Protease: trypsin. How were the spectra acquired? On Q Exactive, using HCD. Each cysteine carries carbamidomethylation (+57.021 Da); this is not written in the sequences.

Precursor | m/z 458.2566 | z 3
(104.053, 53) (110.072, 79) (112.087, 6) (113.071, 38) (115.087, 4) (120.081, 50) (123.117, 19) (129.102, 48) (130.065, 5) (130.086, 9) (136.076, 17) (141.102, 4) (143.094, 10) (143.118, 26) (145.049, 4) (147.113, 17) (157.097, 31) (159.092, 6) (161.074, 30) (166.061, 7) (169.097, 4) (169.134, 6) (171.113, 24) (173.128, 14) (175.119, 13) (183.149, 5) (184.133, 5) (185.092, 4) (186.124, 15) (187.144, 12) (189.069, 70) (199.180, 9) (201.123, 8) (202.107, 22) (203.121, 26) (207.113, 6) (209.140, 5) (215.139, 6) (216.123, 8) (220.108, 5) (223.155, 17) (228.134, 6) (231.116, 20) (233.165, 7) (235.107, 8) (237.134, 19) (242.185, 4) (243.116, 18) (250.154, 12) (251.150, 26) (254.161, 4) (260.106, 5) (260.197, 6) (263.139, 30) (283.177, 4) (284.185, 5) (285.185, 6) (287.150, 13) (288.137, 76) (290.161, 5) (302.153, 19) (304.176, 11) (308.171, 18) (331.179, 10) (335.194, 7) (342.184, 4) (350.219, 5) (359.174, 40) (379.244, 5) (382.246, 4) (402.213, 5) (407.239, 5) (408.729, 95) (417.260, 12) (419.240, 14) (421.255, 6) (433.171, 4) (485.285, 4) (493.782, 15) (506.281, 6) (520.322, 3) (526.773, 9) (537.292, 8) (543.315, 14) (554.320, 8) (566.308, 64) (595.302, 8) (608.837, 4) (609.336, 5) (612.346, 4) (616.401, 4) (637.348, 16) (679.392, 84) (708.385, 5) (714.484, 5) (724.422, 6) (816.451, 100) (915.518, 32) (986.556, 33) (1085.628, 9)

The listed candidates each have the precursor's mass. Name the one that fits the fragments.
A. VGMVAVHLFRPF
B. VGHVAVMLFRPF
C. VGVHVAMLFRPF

The answer is A, VGMVAVHLFRPF.

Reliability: very high
Fragment matches:
| m/z | ion |
|---|---|
| 263.139 | y2 |
| 419.240 | y3 |
| 566.308 | y4 |
| 679.392 | y5 |
| 816.451 | y6 |
| 408.729 | y6++ |
| 915.518 | y7 |
| 986.556 | y8 |
| 493.782 | y8++ |
| 1085.628 | y9 |
| 543.315 | y9++ |
| 608.837 | y10++ |
| 637.348 | y11++ |
| 157.097 | b2 |
| 288.137 | b3 |
| 402.213 | y3-NH3 |
| 129.102 | a2 |
| 143.118 | internal VA-CO |
| 161.074 | internal GM-CO |
| 171.113 | internal VA |
| 189.069 | internal GM |
| 203.121 | internal MV-CO |
| 209.140 | internal VH-CO |
| 223.155 | internal HL-CO |
| 231.116 | internal MV |
| 237.134 | internal VH |
| 251.150 | internal HL |
| 254.161 | internal RP |
| 302.153 | internal MVA |
| 304.176 | internal FR |
| 308.171 | internal AVH |
| 350.219 | internal VHL |
| 359.174 | internal GMVA |
| 407.239 | internal VAVH |
| 417.260 | internal LFR |
| 421.255 | internal AVHL |
| 554.320 | internal HLFR |
| 104.053 | imm. M |
| 110.072 | imm. H |
| 112.087 | imm. R-NH3 |
| 120.081 | imm. F |
| 609.336 | y10++ 13C |